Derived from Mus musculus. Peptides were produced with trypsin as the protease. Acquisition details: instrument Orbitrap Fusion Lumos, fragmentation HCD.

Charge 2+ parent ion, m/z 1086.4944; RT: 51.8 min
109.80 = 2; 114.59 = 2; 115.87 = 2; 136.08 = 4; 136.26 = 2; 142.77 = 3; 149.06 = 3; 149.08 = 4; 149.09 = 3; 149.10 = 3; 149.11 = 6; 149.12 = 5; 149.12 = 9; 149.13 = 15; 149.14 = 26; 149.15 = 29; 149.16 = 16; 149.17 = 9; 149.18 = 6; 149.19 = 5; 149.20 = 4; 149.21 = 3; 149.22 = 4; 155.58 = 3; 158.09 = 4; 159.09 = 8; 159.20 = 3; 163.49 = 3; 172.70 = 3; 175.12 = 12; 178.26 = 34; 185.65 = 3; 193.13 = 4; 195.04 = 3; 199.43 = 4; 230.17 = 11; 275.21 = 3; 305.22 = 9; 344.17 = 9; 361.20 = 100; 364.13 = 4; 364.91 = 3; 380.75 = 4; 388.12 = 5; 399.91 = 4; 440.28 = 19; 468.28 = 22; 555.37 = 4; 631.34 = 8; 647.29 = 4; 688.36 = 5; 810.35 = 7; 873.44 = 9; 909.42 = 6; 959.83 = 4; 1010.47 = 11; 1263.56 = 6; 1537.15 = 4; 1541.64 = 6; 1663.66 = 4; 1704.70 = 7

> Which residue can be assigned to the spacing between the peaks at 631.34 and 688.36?
The separation is 57.02, consistent with glycine (G) at residue mass 57.02.

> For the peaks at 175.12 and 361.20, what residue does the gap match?
It works out to 186.08, which fits tryptophan (W) (residue mass 186.08).

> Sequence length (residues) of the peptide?
Length: 15 residues.

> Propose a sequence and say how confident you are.
(+304.21)-YYGGQC(+57.02)ETVYNGDWR
Confidence: near certain

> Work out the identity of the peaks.
361.20 y2, 468.28 b1, 440.28 a1, 175.12 y1, 1010.47 y8, 305.22 whole tag, 344.17 y2-17, 873.44 b5, 159.09 immonium W, 631.34 b2, 810.35 y6, 1704.70 y14, 1263.56 b8, 1541.64 y13, 909.42 y7, 688.36 b3, 647.29 y5, 136.08 immonium Y, 158.09 y1-17

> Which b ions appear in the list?
b1, b2, b3, b5 and b8.

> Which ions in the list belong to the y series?
y1, y2, y5, y6, y7, y8, y13 and y14.

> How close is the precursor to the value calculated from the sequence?
Referenced to the computed m/z of 1086.4924, the error is +1.8 ppm.

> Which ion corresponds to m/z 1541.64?
m/z 1541.64 is identified as y13, representing the last 13 residues (GGQCETVYNGDWR), charge 1+.